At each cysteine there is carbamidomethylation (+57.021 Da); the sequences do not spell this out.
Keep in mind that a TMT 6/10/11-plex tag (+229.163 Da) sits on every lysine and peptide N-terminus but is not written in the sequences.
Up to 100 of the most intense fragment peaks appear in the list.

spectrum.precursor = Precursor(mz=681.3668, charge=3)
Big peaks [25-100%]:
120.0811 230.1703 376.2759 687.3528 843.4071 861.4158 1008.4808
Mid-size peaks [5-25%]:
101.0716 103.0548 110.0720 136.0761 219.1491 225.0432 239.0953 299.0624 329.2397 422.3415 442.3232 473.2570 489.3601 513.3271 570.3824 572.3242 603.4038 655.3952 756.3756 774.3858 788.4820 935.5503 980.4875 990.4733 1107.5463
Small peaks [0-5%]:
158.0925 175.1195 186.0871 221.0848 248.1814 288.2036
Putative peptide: DGAVDSSFVFGQNIK
Est. probability: 99%
Modifications: only the fixed ones; Theoretical neutral mass: 2041.0886 Da; Bond coverage: 11 of 14; Species: Danio rerio
Ion assignments: 376.28 [y1]; 489.36 [y2]; 603.40 [y3]; 788.48 [y5]; 935.55 [y6]; 473.26 [b3]; 572.32 [b4]; 687.35 [b5]; 774.39 [b6]; 861.42 [b7]; 1008.48 [b8]; 1107.55 [b9]; 756.38 [b6-18]; 843.41 [b7-18]; 990.47 [b8-18]; 980.49 [a8]; 158.09 [int. GQ-28]; 186.09 [int. GQ]; 101.07 [immonium Q]; 120.08 [immonium F]; 230.17 [cleaved tag]

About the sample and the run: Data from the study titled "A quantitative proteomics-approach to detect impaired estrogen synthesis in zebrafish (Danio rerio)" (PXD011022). The analysed material came from Danio rerio. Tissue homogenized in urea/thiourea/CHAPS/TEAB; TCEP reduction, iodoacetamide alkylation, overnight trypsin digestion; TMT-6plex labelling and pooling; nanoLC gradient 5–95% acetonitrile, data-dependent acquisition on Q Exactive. Experimental condition: material: testis; time: 21 days exposure. Digestion enzyme: trypsin. For these measurements the instrument was Q Exactive.